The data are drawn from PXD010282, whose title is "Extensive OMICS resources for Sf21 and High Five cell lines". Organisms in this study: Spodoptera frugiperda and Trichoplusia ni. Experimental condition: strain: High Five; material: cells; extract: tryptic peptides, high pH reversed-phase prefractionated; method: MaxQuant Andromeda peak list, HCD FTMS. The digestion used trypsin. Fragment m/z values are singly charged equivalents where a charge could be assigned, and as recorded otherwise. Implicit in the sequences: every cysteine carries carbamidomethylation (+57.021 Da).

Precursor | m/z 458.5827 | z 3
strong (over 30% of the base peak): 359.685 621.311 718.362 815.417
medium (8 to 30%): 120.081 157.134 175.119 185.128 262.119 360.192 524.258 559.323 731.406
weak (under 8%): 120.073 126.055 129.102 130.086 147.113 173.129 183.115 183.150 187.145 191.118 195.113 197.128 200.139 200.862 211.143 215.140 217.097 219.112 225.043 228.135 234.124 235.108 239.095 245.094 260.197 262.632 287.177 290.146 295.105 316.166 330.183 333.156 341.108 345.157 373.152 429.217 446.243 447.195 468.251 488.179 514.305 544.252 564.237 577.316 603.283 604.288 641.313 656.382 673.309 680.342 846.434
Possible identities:
#1 LAFNLPPPPHDR (99%)
Monoisotopic mass: 1372.7252 Da
Matched intensity: 80%
Species: Trichoplusia ni
Precursor neutral mass: 1372.726 Da
Order not shown by the fragments: L1-A2, F3-N4, P9-H10
Assigned peaks:
120.081: imm F
157.134: a2
175.119: y1
183.150: LP-CO internal
185.128: b2
191.118: AF-CO internal
195.113: PP internal
200.139: NL-CO internal
211.143: LP internal
219.112: AF internal
228.135: NL internal
234.124: FN-CO internal
262.119: FN internal
262.632: y4^2
290.146: y2
333.156: AFN internal
359.685: y6^2
429.217: b4-NH3
446.243: b4
524.258: y4
544.252: PPPHD internal
559.323: b5
604.288: y5-NH3
621.311: y5
656.382: b6
718.362: y6
815.417: y7